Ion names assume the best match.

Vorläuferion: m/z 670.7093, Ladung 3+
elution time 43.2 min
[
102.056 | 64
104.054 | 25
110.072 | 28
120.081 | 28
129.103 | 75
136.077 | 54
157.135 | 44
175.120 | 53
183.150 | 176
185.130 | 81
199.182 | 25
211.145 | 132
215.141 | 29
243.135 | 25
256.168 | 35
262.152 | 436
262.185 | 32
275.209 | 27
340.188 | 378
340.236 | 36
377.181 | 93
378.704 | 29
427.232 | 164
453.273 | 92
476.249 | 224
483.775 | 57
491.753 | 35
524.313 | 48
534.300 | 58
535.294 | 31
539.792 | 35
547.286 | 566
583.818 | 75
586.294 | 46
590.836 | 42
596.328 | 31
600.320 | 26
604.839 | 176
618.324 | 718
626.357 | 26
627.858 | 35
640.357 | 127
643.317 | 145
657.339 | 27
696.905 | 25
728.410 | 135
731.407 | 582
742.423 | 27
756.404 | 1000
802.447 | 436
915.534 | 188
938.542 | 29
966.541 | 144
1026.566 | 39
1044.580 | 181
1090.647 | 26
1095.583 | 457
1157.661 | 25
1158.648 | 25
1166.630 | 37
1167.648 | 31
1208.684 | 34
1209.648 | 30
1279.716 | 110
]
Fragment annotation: 756.404 = b7+, 618.324 = y6+, 731.407 = y7+, 547.286 = y5+, 1095.583 = b10+, 262.152 = y2+, 802.447 = y8+, 340.188 = internal PIE, 476.249 = y4+, 915.534 = y9+, 1044.580 = y10+, 183.150 = internal LP-CO, 604.839 = b11++, 427.232 = b8++, 643.317 = b6+, 966.541 = b9+, 728.410 = a7+, 211.145 = internal LP, 640.357 = b12++, 1279.716 = b12+, 377.181 = y3+, 453.273 = internal LPIE, 185.130 = internal LA, 102.056 = E immonium, 483.775 = b9++, 175.120 = y1+, 524.313 = internal PIELA, 586.294 = b5+, 157.135 = internal LA-CO, 1026.566 = y10-H2O+, 627.858 = y12++, 256.168 = internal ALA, 596.328 = b11-NH3++, 938.542 = a9+, 378.704 = b7++, 215.141 = internal IE-CO, 600.320 = y6-H2O+, 696.905 = b13++, 243.135 = internal IE, 1157.661 = y11+
Likeliest peptide: TRDNVGLPIELALAAVDSR - confident, 99%
Modified residues: none
Intensity explained: 89%
Taxon: Acididesulfobacillus acetoxydans

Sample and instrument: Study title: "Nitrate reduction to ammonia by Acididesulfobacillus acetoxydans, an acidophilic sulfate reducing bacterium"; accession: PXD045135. Derived from Acididesulfobacillus acetoxydans. Recorded for this sample: strain: DSM 29876; material: cells; medium: anoxic basal medium with glycerol and yeast extract; time: mid-exponential phase; treatment: nitrate as electron acceptor (20 mM nitrate). Cleaved with trypsin. The peptide ions were fragmented by HCD; the mass spectrometer was Orbitrap Exploris 480.